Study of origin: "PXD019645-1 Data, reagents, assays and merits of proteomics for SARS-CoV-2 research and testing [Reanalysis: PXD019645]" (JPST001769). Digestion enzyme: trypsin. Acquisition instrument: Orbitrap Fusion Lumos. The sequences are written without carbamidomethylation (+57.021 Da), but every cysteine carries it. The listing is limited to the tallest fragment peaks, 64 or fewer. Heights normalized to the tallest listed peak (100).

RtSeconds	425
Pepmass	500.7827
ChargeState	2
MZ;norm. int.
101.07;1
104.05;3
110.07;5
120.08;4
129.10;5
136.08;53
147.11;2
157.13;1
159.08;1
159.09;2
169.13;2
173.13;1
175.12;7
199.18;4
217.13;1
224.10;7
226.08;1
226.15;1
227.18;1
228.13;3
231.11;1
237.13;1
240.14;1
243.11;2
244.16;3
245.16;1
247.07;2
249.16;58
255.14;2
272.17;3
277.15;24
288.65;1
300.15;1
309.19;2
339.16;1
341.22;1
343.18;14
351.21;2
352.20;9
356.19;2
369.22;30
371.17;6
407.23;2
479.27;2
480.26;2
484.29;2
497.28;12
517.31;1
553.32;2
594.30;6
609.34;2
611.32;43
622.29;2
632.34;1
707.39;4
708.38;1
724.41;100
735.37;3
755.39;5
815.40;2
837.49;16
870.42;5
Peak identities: 175.12 -> y1+ +R, 272.17 -> y2+ +P, 369.22 -> y3+ +P, 497.28 -> y4+ +Q, 611.32 -> y5+ +N, 724.41 -> y6+ +L, 837.49 -> y7+ +L, 277.15 -> b2+ +YL, 632.34 -> b5+ +LNQ, 255.14 -> y2-NH3+, 351.21 -> y3-H2O+, 352.20 -> y3-NH3+, 479.27 -> y4-H2O+, 480.26 -> y4-NH3+, 594.30 -> y5-NH3+, 249.16 -> a2+, 199.18 -> int. LL-CO, 227.18 -> int. LL, 228.13 -> int. LN, 243.11 -> int. NQ, 341.22 -> int. LLN, 356.19 -> int. LNQ, 101.07 -> imm Q, 136.08 -> imm Y
Likeliest peptide: YLLNQPPR, 99%
Molecular formula: C46H73N13O12 | Error: +0.7 ppm | Matched intensity: 79% | Bond coverage: 7 of 7 | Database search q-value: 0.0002 | Observed mass: 999.551 Da